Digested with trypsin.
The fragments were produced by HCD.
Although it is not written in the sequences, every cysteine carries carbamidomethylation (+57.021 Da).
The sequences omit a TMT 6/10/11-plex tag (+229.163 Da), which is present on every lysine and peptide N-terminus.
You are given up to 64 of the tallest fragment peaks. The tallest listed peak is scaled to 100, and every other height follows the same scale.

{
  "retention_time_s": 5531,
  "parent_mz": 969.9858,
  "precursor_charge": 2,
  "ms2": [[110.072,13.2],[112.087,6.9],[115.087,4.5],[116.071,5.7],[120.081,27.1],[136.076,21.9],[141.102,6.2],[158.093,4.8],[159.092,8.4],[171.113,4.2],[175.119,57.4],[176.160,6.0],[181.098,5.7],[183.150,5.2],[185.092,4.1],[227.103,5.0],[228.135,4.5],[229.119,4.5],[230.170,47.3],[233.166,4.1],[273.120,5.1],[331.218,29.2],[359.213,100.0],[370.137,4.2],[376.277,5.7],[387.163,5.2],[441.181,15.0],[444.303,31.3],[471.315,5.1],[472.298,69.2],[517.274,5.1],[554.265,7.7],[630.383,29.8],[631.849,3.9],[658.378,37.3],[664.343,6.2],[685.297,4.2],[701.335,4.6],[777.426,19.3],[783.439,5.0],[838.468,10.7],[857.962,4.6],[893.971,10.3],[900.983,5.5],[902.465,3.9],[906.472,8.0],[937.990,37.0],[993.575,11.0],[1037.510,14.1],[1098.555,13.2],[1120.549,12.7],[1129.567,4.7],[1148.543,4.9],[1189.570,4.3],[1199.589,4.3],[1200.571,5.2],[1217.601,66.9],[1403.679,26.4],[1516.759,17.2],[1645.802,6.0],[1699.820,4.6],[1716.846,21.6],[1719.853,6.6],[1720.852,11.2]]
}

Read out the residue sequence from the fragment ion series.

The 2+ precursor at m/z 969.9858 corresponds to a neutral mass of 1937.957 Da.

From the C-terminus, the y series, with water plus one proton (19.018) as its origin:
y1 175.119: +156.101 = R
y? 517.274: +342.155 = a gap, left open
y? 664.343: +147.069 = F
y? 777.426: +113.083 = L/I
y? 906.472: +129.046 = E
y? 1037.510: +131.038 = M
From: last y ion; to: whole peptide (MH+); difference: 901.45 = a gap, left open

With a proton (1.007) as the starting point, the b ladder from the N-terminus reads:
b1 359.213: +358.206 = E with the terminal +229.16
b2 472.298: +113.085 = L/I
b3 658.378: +186.080 = W
b5 902.465: +244.087 = a gap that could be D + E, or M(+15.99) + P

The steps fix ELW[244.087]MELF[342.155]R, where a mass stands for residues that they leave open. Read L as L or I.

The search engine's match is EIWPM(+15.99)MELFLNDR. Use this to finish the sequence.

244.087 Da is PM(+15.99), whose residues add up to 244.088.
342.155 Da is LND, whose residues add up to 342.154.
Calculated mass 1937.958 Da; observed 1937.957 Da.

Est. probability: 98%
Interpreted peaks:
* 175.119 = y1
* 517.274 = y4
* 664.343 = y5
* 777.426 = y6
* 906.472 = y7
* 1037.510 = y8
* 359.213 = b1
* 472.298 = b2
* 658.378 = b3
* 902.465 = b5
* 158.093 = y1-NH3
* 273.120 = y2-NH3
* 387.163 = y3-NH3
* 1120.549 = y9-CH4SO
* 1217.601 = y10-CH4SO
* 1403.679 = y11-CH4SO
* 1516.759 = y12-CH4SO
* 838.468 = b5-CH4SO
* 1098.555 = b7-CH4SO
* 331.218 = a1
* 444.303 = a2
* 630.383 = a3
* 937.990 = precursor-CH4SO 2+
* 228.135 = LN internal
* 112.087 = Imm-R-NH3
* 120.081 = Imm-F
* 159.092 = Imm-W
* 230.170 = intact tag